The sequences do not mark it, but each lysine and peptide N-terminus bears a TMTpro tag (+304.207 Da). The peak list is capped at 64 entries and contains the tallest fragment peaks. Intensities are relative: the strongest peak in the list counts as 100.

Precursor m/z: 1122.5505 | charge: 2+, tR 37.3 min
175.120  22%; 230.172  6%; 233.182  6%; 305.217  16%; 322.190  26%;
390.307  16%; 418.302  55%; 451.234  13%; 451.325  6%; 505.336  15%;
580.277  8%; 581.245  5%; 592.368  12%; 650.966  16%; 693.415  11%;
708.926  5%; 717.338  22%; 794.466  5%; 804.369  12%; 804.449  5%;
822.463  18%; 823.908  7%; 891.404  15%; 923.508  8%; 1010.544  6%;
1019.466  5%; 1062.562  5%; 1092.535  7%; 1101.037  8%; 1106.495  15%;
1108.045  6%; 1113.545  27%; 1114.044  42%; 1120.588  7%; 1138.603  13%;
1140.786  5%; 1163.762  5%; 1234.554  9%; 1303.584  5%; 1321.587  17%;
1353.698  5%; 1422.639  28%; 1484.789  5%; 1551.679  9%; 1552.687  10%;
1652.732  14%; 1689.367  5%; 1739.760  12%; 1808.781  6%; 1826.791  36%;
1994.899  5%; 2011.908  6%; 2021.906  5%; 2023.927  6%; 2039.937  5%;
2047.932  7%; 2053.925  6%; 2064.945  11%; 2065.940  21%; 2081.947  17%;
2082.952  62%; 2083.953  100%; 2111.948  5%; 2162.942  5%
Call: LSSTETSQSQSSHEEFR
Est. probability: 99%
Modifications: only the fixed ones
Matched intensity: 61%
Protein's organism: Mus musculus
Peak annotations: y1 at 175.120 | cleaved tag at 305.217 | y2 at 322.190 | a1 at 390.307 | b1 at 418.302 | y3 at 451.234 | b2 at 505.336 | y4 at 580.277 | b3 at 592.368 | b4 at 693.415 | y5 at 717.338 | a5 at 794.466 | y6 at 804.369 | b5-18 at 804.449 | b5 at 822.463 | b13-18(2+) at 823.908 | y7 at 891.404 | b6 at 923.508 | b7 at 1010.544 | y8 at 1019.466 | y9 at 1106.495 | precursor-18(2+) at 1113.545 | precursor-17(2+) at 1114.044 | b8-18 at 1120.588 | b8 at 1138.603 | y10 at 1234.554 | y11-18 at 1303.584 | y11 at 1321.587 | b10 at 1353.698 | y12 at 1422.639 | y13 at 1551.679 | y13 iso1 at 1552.687 | y14 at 1652.732 | y15 at 1739.760 | y16-18 at 1808.781 | y16 at 1826.791

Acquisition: The sample material stems from Mus musculus. Recorded for this sample: run type: fraction series; material: neocortex; fraction: basic pH fraction 42. Proteins were proteolysed with trypsin. Setup: Orbitrap Exploris 480, HCD.